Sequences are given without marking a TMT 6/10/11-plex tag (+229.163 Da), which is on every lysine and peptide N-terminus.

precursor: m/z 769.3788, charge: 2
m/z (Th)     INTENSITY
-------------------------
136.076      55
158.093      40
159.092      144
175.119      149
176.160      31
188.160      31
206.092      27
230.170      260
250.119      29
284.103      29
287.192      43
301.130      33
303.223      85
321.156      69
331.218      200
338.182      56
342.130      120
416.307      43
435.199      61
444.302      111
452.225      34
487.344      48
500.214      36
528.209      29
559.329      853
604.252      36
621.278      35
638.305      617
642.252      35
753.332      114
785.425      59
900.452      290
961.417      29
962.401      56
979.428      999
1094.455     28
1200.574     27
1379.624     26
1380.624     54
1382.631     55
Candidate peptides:
1. TLDPEDWNYR: almost certain
Modifications: only the fixed ones; Molecular formula: C66[13C]4H101N16[15N]O22; Precursor error: +1.2 ppm; Explained intensity: 91%; Source protein: Glycogen debranching enzyme (CG9485-RB, C7LAB1); Residues: 1518-1527; Protein's organism: Drosophila melanogaster; Neutral mass: 1536.743 Da
Peaks accounted for:
mz,ion
136.076,Y immonium
158.093,y1-NH3+
159.092,W immonium
175.119,y1+
230.170,tag ion
301.130,internal-WN
303.223,a1+
321.156,y2-NH3+
331.218,b1+
338.182,y2+
342.130,internal-DPE
416.307,a2+
435.199,y3-NH3+
444.302,b2+
452.225,y3+
528.209,internal-PEDW
559.329,b3+
621.278,y4-NH3+
638.305,y4+
642.252,internal-PEDWN
753.332,y5+
785.425,b5+
900.452,b6+
961.417,y7-H2O+
962.401,y7-NH3+
979.428,y7+
1094.455,y8+
1200.574,b8+

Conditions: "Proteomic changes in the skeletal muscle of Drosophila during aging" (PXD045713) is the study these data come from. The biological source of the sample is Drosophila melanogaster. Sample details: run type: fraction series; strain: w1118; material: thorax (skeletal muscle), male; mixed conditions: age 1 week and 8 weeks; fraction: 12. Proteolysis: trypsin. The fragmentation method was HCD, and the measurements were made on Orbitrap Fusion.